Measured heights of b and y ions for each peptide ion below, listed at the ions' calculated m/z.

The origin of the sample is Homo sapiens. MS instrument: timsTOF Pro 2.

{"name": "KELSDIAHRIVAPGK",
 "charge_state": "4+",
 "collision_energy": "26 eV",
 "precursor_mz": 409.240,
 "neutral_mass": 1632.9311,
 "ions": {"301.187": [760, "y3"], "372.224": [823, "y4"], "439.272": [750, "y8^2"], "458.261": [510, "b4"], "471.293": [604, "y5"], "474.791": [771, "y9^2"], "525.788": [677, "b9^2"], "573.288": [708, "b5"], "582.330": [260, "b10^2"], "588.846": [490, "y11^2"], "631.864": [948, "b11^2"], "632.362": [1000, "y12^2"], "667.383": [479, "b12^2"], "686.372": [469, "b6"], "740.478": [521, "y7"], "877.537": [469, "y8"], "948.574": [490, "y9"]}}

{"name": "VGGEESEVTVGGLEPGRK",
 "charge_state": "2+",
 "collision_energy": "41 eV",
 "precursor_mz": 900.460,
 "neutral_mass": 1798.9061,
 "ions": {"343.161": [474, "b4"], "457.288": [930, "y4"], "472.204": [359, "b5"], "559.236": [147, "b6"], "586.331": [1000, "y5"], "688.278": [410, "b7"], "699.415": [64, "y6"], "756.436": [186, "y7"], "787.347": [167, "b8"], "813.458": [789, "y8"], "888.395": [269, "b9"], "912.526": [391, "y9"], "987.463": [231, "b10"], "1013.574": [590, "y10"], "1044.484": [141, "b11"], "1101.506": [314, "b12"], "1112.642": [397, "y11"], "1214.590": [333, "b13"], "1241.685": [128, "y12"], "1328.717": [340, "y13"], "1343.633": [417, "b14"]}}

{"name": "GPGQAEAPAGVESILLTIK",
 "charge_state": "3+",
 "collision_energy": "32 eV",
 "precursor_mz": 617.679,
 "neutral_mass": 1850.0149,
 "ions": {"260.197": [135, "y2"], "340.162": [65, "b4"], "361.245": [357, "y3"], "474.329": [246, "y4"], "508.324": [240, "y9^2"], "540.241": [68, "b6"], "587.413": [314, "y5"], "611.278": [366, "b7"], "620.879": [141, "y12^2"], "700.497": [197, "y6"], "708.331": [160, "b8"], "756.438": [83, "y15^2"], "779.368": [154, "b9"], "787.529": [723, "y7"], "820.467": [197, "y16^2"], "836.390": [1000, "b10"], "897.504": [169, "y18^2"], "916.571": [418, "y8"], "935.458": [83, "b11"], "1015.640": [31, "y9"], "1064.501": [138, "b12"], "1072.661": [163, "y10"], "1143.698": [105, "y11"], "1151.533": [191, "b13"], "1240.751": [132, "y12"], "1264.617": [83, "b14"]}}

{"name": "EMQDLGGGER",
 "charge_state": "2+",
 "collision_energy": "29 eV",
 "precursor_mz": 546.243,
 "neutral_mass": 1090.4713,
 "ions": {"361.183": [86, "y3"], "389.149": [99, "b3"], "418.204": [197, "y4"], "475.226": [473, "y5"], "504.176": [56, "b4"], "588.310": [425, "y6"], "617.260": [73, "b5"], "703.337": [1000, "y7"], "831.396": [367, "y8"], "962.436": [48, "y9"]}}

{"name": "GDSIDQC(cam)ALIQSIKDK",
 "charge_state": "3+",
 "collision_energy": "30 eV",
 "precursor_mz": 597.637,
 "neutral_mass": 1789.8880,
 "ions": {"295.679": [796, "y5^2"], "390.235": [1000, "y3"], "503.319": [653, "y4"], "508.311": [643, "y9^2"], "588.326": [725, "y10^2"], "590.351": [469, "y5"], "652.356": [531, "y11^2"], "709.869": [929, "y12^2"], "718.409": [796, "y6"], "765.385": [326, "b14^2"], "766.411": [796, "y13^2"], "776.288": [765, "b7"], "809.927": [255, "y14^2"], "831.493": [745, "y7"], "847.325": [479, "b8"], "944.578": [663, "y8"], "960.409": [704, "b9"], "1015.615": [612, "y9"], "1073.493": [571, "b10"], "1175.645": [112, "y10"]}}

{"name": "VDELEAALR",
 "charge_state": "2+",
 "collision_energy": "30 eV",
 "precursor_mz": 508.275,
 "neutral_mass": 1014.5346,
 "ions": {"215.103": [189, "b2"], "288.203": [153, "y2"], "344.145": [124, "b3"], "359.240": [260, "y3"], "430.277": [493, "y4"], "457.229": [127, "b4"], "559.320": [1000, "y5"], "586.272": [158, "b5"], "672.404": [606, "y6"], "728.346": [73, "b7"], "801.446": [687, "y7"], "916.473": [462, "y8"]}}

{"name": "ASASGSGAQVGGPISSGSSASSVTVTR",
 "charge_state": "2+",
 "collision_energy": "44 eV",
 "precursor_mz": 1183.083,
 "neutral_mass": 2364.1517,
 "ions": {"276.167": [1000, "y2"], "476.283": [533, "y4"], "518.221": [787, "b7"], "589.258": [787, "b8"], "717.316": [813, "b9"], "816.385": [894, "b10"], "873.406": [427, "b11"], "907.484": [653, "y9"], "930.428": [573, "b12"], "1138.570": [760, "y12"], "1140.564": [400, "b14"]}}

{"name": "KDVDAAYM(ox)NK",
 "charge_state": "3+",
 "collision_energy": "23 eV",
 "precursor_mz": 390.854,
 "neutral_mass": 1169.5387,
 "ions": {"244.129": [515, "b2"], "261.156": [412, "y2"], "343.198": [388, "b3"], "408.191": [442, "y3"], "458.225": [309, "b4"], "464.216": [267, "y8^2"], "529.262": [685, "b5"], "571.254": [436, "y4"], "600.299": [1000, "b6"], "642.292": [497, "y5"], "713.329": [206, "y6"], "763.362": [370, "b7"], "828.356": [327, "y7"]}}

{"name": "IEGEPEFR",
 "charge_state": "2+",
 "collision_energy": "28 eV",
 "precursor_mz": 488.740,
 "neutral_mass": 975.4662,
 "ions": {"243.134": [447, "b2"], "300.155": [268, "b3"], "322.187": [397, "y2"], "548.283": [659, "y4"], "677.325": [480, "y5"], "734.347": [1000, "y6"], "802.362": [324, "b7"], "863.389": [413, "y7"]}}

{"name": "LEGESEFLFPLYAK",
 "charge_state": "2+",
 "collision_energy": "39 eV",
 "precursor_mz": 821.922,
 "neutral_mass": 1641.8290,
 "ions": {"243.134": [688, "b2"], "300.155": [677, "b3"], "381.213": [634, "y3"], "429.198": [419, "b4"], "494.297": [161, "y4"], "516.230": [559, "b5"], "591.350": [957, "y5"], "645.273": [677, "b6"], "738.419": [1000, "y6"], "792.341": [505, "b7"], "851.503": [505, "y7"], "905.425": [720, "b8"], "998.571": [817, "y8"], "1052.494": [656, "b9"], "1127.614": [677, "y9"], "1214.646": [914, "y10"], "1400.710": [505, "y12"]}}

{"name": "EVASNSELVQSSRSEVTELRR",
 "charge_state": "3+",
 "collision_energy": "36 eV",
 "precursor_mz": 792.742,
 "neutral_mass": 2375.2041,
 "ions": {"501.230": [908, "b5"], "660.355": [1000, "y11^2"], "674.394": [115, "y5"], "717.305": [586, "b7"], "724.384": [919, "y12^2"], "830.460": [954, "y14^2"], "894.982": [655, "y15^2"], "995.519": [644, "y17^2"], "1039.035": [942, "y18^2"], "1074.554": [552, "y19^2"]}}

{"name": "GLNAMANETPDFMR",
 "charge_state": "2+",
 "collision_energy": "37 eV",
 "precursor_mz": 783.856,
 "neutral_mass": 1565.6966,
 "ions": {"285.156": [342, "b3"], "356.193": [496, "b4"], "453.228": [729, "y3"], "487.233": [622, "b5"], "558.270": [901, "b6"], "568.255": [432, "y4"], "665.308": [739, "y5"], "766.355": [1000, "y6"], "801.356": [532, "b8"], "895.398": [261, "y7"], "902.404": [712, "b9"], "1009.441": [838, "y8"], "1080.478": [585, "y9"], "1114.483": [243, "b11"], "1211.518": [261, "y10"], "1261.552": [423, "b12"], "1282.555": [406, "y11"], "1396.598": [99, "y12"]}}

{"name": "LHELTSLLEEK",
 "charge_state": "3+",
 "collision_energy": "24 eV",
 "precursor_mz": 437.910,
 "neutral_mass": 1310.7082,
 "ions": {"380.193": [197, "b3"], "405.198": [669, "y3"], "493.277": [748, "b4"], "518.282": [488, "y4"], "631.366": [1000, "y5"], "681.357": [291, "b6"], "718.398": [630, "y6"], "794.441": [402, "b7"], "819.446": [606, "y7"]}}